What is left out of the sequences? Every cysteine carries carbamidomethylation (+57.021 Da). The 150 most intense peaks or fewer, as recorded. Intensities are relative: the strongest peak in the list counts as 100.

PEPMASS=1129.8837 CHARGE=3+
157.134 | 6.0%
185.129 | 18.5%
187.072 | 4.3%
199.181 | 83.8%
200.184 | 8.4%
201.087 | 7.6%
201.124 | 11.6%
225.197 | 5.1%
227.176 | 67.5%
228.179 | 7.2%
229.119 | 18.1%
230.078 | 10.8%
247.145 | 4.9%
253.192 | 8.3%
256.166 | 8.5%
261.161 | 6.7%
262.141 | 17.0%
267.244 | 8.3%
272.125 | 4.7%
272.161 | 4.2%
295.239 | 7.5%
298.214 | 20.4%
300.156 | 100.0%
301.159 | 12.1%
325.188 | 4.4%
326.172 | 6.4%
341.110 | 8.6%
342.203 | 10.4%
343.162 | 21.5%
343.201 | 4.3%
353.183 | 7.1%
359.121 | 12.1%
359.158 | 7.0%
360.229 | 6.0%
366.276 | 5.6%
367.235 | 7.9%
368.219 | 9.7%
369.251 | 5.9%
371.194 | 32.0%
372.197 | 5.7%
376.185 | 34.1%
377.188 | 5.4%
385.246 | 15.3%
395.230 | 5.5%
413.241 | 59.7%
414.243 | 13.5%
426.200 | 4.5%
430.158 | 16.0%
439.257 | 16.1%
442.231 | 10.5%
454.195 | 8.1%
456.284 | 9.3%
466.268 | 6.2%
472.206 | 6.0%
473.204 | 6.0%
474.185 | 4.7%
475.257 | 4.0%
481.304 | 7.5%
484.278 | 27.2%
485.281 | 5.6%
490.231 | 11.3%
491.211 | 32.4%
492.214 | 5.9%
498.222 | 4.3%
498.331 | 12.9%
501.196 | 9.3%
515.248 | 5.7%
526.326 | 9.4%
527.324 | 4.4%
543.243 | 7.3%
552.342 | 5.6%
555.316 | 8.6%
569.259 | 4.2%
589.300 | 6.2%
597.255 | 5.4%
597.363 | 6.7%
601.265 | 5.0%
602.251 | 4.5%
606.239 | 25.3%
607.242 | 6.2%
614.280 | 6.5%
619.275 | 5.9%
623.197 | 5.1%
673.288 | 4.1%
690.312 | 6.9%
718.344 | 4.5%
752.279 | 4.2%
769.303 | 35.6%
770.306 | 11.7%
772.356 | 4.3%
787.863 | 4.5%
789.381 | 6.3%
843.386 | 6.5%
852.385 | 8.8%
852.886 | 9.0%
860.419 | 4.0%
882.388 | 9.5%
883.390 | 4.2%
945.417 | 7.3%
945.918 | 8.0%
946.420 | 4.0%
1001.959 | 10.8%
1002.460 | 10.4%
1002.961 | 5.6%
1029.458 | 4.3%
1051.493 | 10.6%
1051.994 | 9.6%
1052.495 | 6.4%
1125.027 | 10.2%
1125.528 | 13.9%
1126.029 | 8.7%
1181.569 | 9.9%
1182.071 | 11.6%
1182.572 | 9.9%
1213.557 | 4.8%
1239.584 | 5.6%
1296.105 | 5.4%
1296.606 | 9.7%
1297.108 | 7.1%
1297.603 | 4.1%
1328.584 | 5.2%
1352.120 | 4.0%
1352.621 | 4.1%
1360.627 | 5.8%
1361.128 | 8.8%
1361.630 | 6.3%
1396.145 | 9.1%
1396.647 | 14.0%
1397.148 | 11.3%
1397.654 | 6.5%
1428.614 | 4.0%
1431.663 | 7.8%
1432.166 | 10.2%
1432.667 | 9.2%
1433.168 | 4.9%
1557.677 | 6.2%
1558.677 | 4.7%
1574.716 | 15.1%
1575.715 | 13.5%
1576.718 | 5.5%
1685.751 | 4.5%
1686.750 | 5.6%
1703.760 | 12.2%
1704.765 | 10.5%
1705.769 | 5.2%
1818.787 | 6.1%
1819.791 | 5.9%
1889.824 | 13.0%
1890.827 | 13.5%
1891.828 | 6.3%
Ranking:
* LLADLAAENDLFVIADEPYREFIYDDNDK: 99%
Elemental formula: C153H227N35O52 | Precursor mass error: +2.9 ppm | Share of listed intensity explained: 79% | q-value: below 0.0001 | Taxon: Fusobacterium nucleatum | Order taken from the database: N9-D10, P18-E21, D28-K29
Fragment assignments:
- y2, 262.141
- y3, 376.185
- y4, 491.211
- y5, 606.239
- y6, 769.303
- y7, 882.388
- y8, 1029.458
- y12, 1574.716
- y12(2+), 787.863
- y13, 1703.760
- y13(2+), 852.385
- y14, 1818.787
- y15, 1889.824
- y15(2+), 945.417
- y16(2+), 1001.959
- y17(2+), 1051.493
- y18(2+), 1125.027
- y19(2+), 1181.569
- y21(2+), 1296.105
- y22(2+), 1360.627
- y23(2+), 1396.145
- y24(2+), 1431.663
- b2, 227.176
- b3, 298.214
- b4, 413.241
- b5, 526.326
- b6, 597.363
- y3-17, 359.158
- y4-18, 473.204
- y4-17, 474.185
- y6-17, 752.279
- y13-18, 1685.751
- y13-18(2+), 843.386
- y22-17(2+), 1352.120
- b4-18, 395.230
- a2, 199.181
- a4, 385.246
- a5, 498.331
- int(LA-28), 157.134
- int(LA), 185.129
- int(AD), 187.072
- int(AE), 201.087
- int(DL-28), 201.124
- int(DL), 229.119
- int(ND), 230.078
- int(FV), 247.145
- int(LAA), 256.166
- int(LF), 261.161
- int(AAE), 272.125
- int(LAD), 300.156
- int(END-18), 341.110
- int(NDL), 343.162
- int(END), 359.121
- int(LFV), 360.229
- int(ADLA), 371.194
- int(AEND), 430.158
- int(ENDL), 472.206
- int(DLFV), 475.257
- int(NDLF), 490.231
- a2 M+1, 200.184
- b2 M+1, 228.179
- int(LAD) M+1, 301.159
- int(ADLA) M+1, 372.197
- y3 M+1, 377.188
- b4 M+1, 414.243
- y4 M+1, 492.214
- b5 M+1, 527.324
- y5 M+1, 607.242
- y6 M+1, 770.306
- y13(2+) M+1, 852.886
- y7 M+1, 883.390
- y15(2+) M+1, 945.918
- y15(2+) M+2, 946.420
- y16(2+) M+1, 1002.460
- y16(2+) M+2, 1002.961
- y17(2+) M+1, 1051.994
- y17(2+) M+2, 1052.495
- y18(2+) M+1, 1125.528
- y18(2+) M+2, 1126.029
- y19(2+) M+1, 1182.071
- y19(2+) M+2, 1182.572
- y21(2+) M+1, 1296.606
- y21(2+) M+2, 1297.108
- y21(2+) M+3, 1297.603
- y22-17(2+) M+1, 1352.621
- y22(2+) M+1, 1361.128
- y22(2+) M+2, 1361.630
- y23(2+) M+1, 1396.647
- y23(2+) M+2, 1397.148
- y23(2+) M+3, 1397.654
- y24(2+) M+1, 1432.166
- y24(2+) M+2, 1432.667
- y24(2+) M+3, 1433.168
- y12 M+1, 1575.715
- y12 M+2, 1576.718
- y13-18 M+1, 1686.750
- y13 M+1, 1704.765
- y13 M+2, 1705.769
- y14 M+1, 1819.791
- y15 M+1, 1890.827
- y15 M+2, 1891.828

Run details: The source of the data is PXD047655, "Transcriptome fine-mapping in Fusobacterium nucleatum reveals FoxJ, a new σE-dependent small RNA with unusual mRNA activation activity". The sample under study is from Fusobacterium nucleatum subsp. nucleatum ATCC 23726. Protein cleavage by trypsin. Data were collected with HCD fragmentation on Orbitrap Fusion.